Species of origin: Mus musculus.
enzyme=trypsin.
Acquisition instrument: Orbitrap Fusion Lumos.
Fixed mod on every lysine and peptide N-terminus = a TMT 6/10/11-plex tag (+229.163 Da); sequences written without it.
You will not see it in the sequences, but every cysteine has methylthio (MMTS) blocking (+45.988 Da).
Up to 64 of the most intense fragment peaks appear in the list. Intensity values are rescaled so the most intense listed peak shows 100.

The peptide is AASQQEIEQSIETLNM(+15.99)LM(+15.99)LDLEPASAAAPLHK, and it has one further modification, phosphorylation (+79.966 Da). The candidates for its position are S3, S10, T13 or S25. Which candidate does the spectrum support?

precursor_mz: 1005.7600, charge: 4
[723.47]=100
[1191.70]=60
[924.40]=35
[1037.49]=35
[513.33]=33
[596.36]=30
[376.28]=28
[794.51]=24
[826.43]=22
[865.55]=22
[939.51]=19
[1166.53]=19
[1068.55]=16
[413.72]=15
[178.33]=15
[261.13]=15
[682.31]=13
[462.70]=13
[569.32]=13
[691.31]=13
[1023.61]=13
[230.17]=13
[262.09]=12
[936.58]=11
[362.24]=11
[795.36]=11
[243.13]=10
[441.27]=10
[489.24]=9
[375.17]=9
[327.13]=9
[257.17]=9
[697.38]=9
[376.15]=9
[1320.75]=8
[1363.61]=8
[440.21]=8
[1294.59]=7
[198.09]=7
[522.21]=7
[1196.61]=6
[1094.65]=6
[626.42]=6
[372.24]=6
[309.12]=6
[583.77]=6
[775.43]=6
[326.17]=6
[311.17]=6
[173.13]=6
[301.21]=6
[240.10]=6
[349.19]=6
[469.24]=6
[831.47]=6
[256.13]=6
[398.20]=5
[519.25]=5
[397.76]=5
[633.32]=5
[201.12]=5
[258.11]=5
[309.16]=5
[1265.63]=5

Evidence: b6 at 924.40, b7 at 1037.49 and b8 at 1166.53. Fits S3. Does not fit S10. A modification at S3 accounts for b6 at 924.40, b7 at 1037.49 and b8 at 1166.53, whereas one at T13 does not. Ion(s) b6 at 924.40, b7 at 1037.49 and y10 at 1191.70: match for S3, no match for S25. It is on S3, making the peptide AAS(+79.97)QQEIEQSIETLNM(+15.99)LM(+15.99)LDLEPASAAAPLHK.

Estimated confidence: confident
What each peak is: int SI-CO 173.13, int SI 201.12, intact tag 230.17, int QE-H2O 240.10, int EI 243.13, int PAS 256.13, y2++ 257.17, int QE 258.11, int M(+15.99)L 261.13, int NM(+15.99) 262.09, b1 301.21, int AAAP 311.17, y4++ 362.24, b2 372.24, int LNM(+15.99) 375.17, int M(+15.99)LD 376.15, y1 376.28, y5++ 397.76, int PASAA 398.20, b3-H3PO4 441.27, int PASAAA 469.24, int LM(+15.99)LD 489.24, y2 513.33, int NM(+15.99)LM(+15.99) 522.21, b4-H3PO4 569.32, y10++ 596.36, y3 626.42, b5-H3PO4 697.38, y4 723.47, y5 794.51, b5 795.36, b6-H3PO4 826.43, y14++ 831.47, y6 865.55, b6 924.40, y7 936.58, b7-H3PO4 939.51, y8 1023.61, b7 1037.49, b8-H3PO4 1068.55, y9 1094.65, b8 1166.53, y10 1191.70, b9-H3PO4 1196.61, b9 1294.59, y11 1320.75, b10-H2O 1363.61